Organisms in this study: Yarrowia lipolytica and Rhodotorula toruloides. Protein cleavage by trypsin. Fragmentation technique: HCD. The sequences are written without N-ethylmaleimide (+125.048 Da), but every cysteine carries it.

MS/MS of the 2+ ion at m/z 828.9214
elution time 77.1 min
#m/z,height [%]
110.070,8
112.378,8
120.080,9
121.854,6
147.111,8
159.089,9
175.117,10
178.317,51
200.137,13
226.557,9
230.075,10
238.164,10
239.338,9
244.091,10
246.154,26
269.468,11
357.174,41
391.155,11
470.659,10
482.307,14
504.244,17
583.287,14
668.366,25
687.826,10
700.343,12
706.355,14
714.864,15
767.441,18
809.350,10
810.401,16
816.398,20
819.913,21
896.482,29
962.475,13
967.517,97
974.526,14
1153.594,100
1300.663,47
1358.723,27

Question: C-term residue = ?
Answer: Lysine [K].

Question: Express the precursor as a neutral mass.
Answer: The calculation (m/z − 1.00728) × 2 returns 1655.828 Da.

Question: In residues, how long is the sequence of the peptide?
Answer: Residues: 14.

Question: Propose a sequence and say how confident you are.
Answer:
#1 IDQFWAEVADHVVK	secure

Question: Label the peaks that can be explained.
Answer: 110.07 is imm H, 120.08 is imm F, 147.11 is y1, 159.09 is imm W, 244.09 is internal DQ, 357.17 is b3, 482.31 is y4, 504.24 is b4, 668.37 is y6, 706.36 is y12-NH3^2, 714.86 is y12^2, 767.44 is y7, 819.91 is p-H2O^2, 896.48 is y8, 967.52 is y9, 1153.59 is y10, 1300.66 is y11

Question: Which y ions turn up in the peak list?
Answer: y1, y4, y6, y7, y8, y9, y10, y11 and y12.

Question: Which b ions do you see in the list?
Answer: b3 and b4.

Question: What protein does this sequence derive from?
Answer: 26S proteasome regulatory subunit RPN2 (FGENESH: predicted gene_3.233, A0A0K3CFE6, Rhodotorula toruloides), residues 31 to 44; number of other genes with the same peptide: 2.